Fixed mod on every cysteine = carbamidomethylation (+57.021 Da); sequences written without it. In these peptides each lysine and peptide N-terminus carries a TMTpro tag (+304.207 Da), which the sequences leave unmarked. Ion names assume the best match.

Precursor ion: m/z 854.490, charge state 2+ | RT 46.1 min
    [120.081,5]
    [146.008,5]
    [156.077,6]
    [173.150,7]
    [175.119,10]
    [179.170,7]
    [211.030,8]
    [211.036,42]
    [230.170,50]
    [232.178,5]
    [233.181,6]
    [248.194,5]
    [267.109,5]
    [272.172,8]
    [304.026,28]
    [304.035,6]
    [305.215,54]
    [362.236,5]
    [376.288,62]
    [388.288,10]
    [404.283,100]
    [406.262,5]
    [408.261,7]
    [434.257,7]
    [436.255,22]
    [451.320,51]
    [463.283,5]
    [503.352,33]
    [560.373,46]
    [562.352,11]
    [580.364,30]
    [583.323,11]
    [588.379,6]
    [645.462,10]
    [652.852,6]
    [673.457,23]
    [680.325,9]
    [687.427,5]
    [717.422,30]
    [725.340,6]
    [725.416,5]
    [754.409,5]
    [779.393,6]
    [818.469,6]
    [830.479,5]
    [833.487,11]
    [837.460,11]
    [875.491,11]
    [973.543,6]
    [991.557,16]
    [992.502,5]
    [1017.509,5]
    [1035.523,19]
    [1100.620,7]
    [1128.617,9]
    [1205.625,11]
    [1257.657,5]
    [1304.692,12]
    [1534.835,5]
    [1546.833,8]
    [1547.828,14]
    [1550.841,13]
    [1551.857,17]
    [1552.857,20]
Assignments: b1 = 404.28, a1 = 376.29, cleaved tag = 305.22, y1 = 451.32, b3 = 560.37, b2 = 503.35, y2 = 580.36, y3 = 717.42, b4 = 673.46, y6 = 1035.52, b7 = 991.56, y9 = 1304.69, y2-18 = 562.35, y8 = 1205.63, b5 = 833.49, y5 = 875.49, a4 = 645.46, b8 = 1128.62, a8 = 1100.62, y4 = 818.47, b7-18 = 973.54, y9^2+ = 652.85, b9 = 1257.66, y6-18 = 1017.51, internal HE = 267.11
Rank 1: VVGICGTHEK, 99%
Formula: C62[13C]14H128N16[15N]4O21S
Precursor neutral mass: 1706.965 Da
Residues the ladder does not order: none

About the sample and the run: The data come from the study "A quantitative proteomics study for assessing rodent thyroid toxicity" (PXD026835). Sample organism: Rattus norvegicus. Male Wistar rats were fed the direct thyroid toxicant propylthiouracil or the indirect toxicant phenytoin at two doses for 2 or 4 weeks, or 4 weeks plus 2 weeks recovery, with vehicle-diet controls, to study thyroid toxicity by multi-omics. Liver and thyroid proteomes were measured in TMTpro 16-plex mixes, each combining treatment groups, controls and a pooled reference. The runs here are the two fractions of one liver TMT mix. Protease for the digest: trypsin. Instrument used: Q Exactive HF. Fragmentation used: HCD.